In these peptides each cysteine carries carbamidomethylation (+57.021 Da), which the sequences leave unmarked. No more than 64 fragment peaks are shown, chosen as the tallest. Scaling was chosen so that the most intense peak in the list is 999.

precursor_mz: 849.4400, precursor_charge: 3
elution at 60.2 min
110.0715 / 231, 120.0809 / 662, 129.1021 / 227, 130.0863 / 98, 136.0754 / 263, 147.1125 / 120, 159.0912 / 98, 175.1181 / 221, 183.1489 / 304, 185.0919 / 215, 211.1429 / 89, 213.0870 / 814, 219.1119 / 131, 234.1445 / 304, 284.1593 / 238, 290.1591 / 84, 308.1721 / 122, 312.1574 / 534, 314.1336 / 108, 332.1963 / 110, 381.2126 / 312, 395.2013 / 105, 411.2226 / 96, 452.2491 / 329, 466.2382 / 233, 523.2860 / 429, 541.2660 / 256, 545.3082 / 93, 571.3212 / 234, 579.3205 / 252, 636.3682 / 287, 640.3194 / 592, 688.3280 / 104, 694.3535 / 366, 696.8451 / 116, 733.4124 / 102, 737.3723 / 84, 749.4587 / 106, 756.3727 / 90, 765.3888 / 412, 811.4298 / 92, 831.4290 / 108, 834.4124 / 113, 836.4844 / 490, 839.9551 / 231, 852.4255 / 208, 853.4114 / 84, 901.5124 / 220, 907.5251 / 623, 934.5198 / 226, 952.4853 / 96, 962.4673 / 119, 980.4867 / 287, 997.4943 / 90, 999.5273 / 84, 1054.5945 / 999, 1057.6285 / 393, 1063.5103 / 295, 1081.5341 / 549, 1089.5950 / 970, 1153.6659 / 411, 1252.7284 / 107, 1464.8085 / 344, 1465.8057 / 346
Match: GIHSAIDASQTPDVVFASILAAFSK isolated at M+1, probability 0.90
Modified residues: none
Chemical formula: C115H181N29O36
Theoretical neutral mass: 2544.3224 Da
Intensity explained: 71%
From protein: Adenylate kinase 2, mitochondrial (AK2, P54819)
Residues: 205-229
Stretches of unproven order: G1-H3, P12-D13
What each peak is:
m/z 147.11: y1
m/z 234.14: y2
m/z 381.21: y3
m/z 452.25: y4
m/z 523.29: y5
m/z 636.37: y6
m/z 749.46: y7
m/z 836.48: y8
m/z 907.53: y9
m/z 1054.59: y10
m/z 1153.67: y11
m/z 1252.73: y12
m/z 1464.81: y14
m/z 308.17: b3
m/z 395.20: b4
m/z 466.24: b5
m/z 579.32: b6
m/z 694.35: b7
m/z 765.39: b8
m/z 852.43: b9
m/z 980.49: b10
m/z 1081.53: b11
m/z 541.27: b11++
m/z 696.85: b14++
m/z 129.10: y1-H2O
m/z 130.09: y1-NH3
m/z 290.16: b3-H2O
m/z 834.41: b9-H2O
m/z 962.47: b10-H2O
m/z 1063.51: b11-H2O
m/z 688.33: b14-NH3++
m/z 737.37: b15-H2O++
m/z 952.49: a10
m/z 185.09: PD-CO internal
m/z 213.09: PD internal
m/z 219.11: FA internal
m/z 312.16: PDV internal
m/z 314.13: TPD internal
m/z 411.22: PDVV internal
m/z 110.07: imm H
m/z 120.08: imm F
m/z 1465.81: y14 iso1

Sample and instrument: The sample comes from Homo sapiens. Protein cleavage by trypsin. Method used for fragmentation: HCD.